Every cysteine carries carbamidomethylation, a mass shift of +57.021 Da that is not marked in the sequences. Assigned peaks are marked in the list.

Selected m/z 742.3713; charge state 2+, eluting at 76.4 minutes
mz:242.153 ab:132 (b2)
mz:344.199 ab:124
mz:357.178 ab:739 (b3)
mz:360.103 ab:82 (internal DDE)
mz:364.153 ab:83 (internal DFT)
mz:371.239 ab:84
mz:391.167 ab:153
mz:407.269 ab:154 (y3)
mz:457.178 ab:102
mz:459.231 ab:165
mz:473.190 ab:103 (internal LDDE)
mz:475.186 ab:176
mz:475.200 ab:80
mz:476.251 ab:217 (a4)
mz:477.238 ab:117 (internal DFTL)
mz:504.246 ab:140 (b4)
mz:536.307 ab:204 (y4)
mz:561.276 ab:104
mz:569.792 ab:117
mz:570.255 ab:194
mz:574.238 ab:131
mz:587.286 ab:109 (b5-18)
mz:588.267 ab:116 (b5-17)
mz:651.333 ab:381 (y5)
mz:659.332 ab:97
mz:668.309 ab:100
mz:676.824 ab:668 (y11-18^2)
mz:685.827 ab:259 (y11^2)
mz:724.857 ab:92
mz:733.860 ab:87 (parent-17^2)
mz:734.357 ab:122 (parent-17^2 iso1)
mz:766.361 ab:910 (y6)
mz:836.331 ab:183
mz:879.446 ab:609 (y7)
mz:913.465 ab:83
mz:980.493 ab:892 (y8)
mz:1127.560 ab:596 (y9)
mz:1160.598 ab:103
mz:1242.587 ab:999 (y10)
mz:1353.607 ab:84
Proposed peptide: IQDFTLDDELFK (prob. 99%)
Theoretical neutral mass: 1482.7242 Da; Error: +2.6 ppm; Backbone bonds with an ion: 9 of 11; Neutral mass: 1482.728 Da; Order taken from the database: L10-K12

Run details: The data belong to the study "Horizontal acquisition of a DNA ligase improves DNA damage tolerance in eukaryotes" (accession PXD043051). The biological source of the sample is Adineta vaga. Sample conditions: material: whole animal soluble protein extract. Peptides were produced with trypsin as the protease. Spectra from timsTOF Pro.